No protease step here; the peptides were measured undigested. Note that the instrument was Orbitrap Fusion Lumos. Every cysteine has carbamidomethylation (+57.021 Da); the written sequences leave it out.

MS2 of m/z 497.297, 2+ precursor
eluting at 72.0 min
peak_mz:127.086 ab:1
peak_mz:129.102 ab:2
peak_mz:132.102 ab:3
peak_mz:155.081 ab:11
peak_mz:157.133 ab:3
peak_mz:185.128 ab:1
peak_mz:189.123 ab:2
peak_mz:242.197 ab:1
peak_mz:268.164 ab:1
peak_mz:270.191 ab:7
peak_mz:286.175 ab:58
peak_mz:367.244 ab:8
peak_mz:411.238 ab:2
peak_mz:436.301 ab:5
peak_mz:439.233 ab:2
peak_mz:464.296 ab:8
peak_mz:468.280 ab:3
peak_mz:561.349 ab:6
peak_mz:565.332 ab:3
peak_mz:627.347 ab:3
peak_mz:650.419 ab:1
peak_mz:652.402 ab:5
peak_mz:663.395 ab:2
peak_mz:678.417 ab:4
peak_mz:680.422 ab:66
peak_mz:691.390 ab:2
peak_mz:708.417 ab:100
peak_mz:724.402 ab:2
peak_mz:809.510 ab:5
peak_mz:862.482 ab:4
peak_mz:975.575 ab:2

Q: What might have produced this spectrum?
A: RLPPPFPGL
Confidence: firm
Could also be: none in contention

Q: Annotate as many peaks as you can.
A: int. PG-CO (127.086); y1 (132.102); int. PG (155.081); y2 (189.123); a2 (242.197); y3-H2O (268.164); b2 (270.191); y3 (286.175); b3 (367.244); a4 (436.301); int. PPPF (439.233); b4 (464.296); b5 (561.349); y6 (627.347); a6 (680.422); b6-NH3 (691.390); b6 (708.417); y7 (724.402)